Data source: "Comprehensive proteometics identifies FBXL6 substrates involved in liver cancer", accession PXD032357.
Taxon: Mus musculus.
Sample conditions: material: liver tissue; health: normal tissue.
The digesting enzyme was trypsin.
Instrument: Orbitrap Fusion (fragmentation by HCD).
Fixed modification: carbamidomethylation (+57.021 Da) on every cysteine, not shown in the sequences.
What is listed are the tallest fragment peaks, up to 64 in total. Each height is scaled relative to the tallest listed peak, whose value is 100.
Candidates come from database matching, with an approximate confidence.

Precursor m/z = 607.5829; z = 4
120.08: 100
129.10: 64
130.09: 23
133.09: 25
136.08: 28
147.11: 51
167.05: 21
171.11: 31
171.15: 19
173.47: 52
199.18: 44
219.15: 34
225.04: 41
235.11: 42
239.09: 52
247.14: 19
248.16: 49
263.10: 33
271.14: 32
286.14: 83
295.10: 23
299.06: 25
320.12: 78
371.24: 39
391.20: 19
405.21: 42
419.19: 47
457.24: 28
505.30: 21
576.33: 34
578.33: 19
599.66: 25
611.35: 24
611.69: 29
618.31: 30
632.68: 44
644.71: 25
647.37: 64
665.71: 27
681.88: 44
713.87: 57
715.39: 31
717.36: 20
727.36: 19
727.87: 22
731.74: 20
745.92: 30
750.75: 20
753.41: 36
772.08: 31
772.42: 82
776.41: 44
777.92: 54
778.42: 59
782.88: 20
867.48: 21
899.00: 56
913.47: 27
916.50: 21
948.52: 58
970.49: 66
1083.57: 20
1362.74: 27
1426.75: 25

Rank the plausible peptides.
1. IGDFVVK[+114.0429]KPM[+15.9949]VLGHEAAGTVTK (confidence 90%)
2. IGDFVVKK[+114.0429]PM[+15.9949]VLGHEAAGTVTK (confidence 10%)

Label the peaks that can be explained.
{"120.08": "F immonium", "286.14": "b3", "772.42": "y21^3 13C", "320.12": "int. GDF", "970.49": "y10", "129.10": "y1-H2O", "647.37": "y7", "778.42": "y15^2 13C", "948.52": "y17^2", "713.87": "y14^2", "899.00": "y16^2", "777.92": "y15^2", "147.11": "y1", "248.16": "y2", "419.19": "int. GDFV", "776.41": "y8", "681.88": "y14-CH4SO^2", "632.68": "y17^3", "235.11": "int. DF-CO", "371.24": "int. K[+114.0429]K", "219.15": "int. FV-CO", "576.33": "y6", "263.10": "int. DF", "171.11": "b2", "772.08": "y21^3", "745.92": "y15-CH4SO^2", "457.24": "y9^2", "1362.74": "y14-CH4SO", "913.47": "y9", "665.71": "y18^3", "599.66": "y16^3", "1426.75": "y14", "130.09": "y1-NH3", "505.30": "y5", "1083.57": "y11", "247.14": "int. FV"}

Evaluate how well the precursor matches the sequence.
The m/z calculates to 607.5821, so the error is +1.4 ppm.

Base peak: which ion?
m/z 120.08, ion F immonium, the immonium ion of phenylalanine.

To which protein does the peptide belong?
Sorbitol dehydrogenase (Sord, Q64442), residues 57 to 78.

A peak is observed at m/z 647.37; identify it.
The peak at m/z 647.37 is y7: the last 7 residues (AAGTVTK), charge 1+.